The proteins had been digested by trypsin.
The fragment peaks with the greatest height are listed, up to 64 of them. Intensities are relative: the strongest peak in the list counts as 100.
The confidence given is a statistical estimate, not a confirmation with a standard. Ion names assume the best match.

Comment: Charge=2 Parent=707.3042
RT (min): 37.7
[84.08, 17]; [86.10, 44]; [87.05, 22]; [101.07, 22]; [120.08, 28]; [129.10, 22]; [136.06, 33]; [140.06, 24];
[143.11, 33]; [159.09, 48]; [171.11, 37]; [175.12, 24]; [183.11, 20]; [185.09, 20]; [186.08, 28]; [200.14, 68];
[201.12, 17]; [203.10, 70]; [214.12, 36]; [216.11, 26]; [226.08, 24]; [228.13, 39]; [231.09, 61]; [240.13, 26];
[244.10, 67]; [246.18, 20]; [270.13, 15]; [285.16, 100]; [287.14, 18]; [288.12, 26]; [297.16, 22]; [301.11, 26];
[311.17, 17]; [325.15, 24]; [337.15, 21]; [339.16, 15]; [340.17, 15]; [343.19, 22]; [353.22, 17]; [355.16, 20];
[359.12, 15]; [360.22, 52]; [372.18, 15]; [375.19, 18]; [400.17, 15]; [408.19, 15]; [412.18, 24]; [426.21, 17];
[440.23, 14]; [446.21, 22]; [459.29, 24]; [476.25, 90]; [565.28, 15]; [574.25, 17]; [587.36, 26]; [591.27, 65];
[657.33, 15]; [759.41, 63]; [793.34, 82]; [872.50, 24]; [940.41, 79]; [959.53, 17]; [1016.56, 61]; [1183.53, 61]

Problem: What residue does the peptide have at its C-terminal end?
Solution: The residue is arginine (R).

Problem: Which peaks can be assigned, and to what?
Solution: 175.12 -> y(1), 375.19 -> y(3), 476.25 -> y(4), 591.27 -> y(5), 793.34 -> y(7), 940.41 -> y(8), 1183.53 -> y(10), 231.09 -> b(2), 288.12 -> b(3), 287.14 -> y(2)-NH3, 574.25 -> y(5)-NH3, 203.10 -> a(2), 120.08 -> immonium F, 159.09 -> immonium W

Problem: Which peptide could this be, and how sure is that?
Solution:
* TEGWFSDDTAER [almost certain]

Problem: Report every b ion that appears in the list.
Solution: b2 and b3.

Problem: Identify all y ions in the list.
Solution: y1, y3, y4, y5, y7, y8 and y10.

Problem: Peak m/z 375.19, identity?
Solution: m/z 375.19 is labelled y(3), which refers to the last 3 residues (AER), charge 1+.

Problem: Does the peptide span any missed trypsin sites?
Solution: No.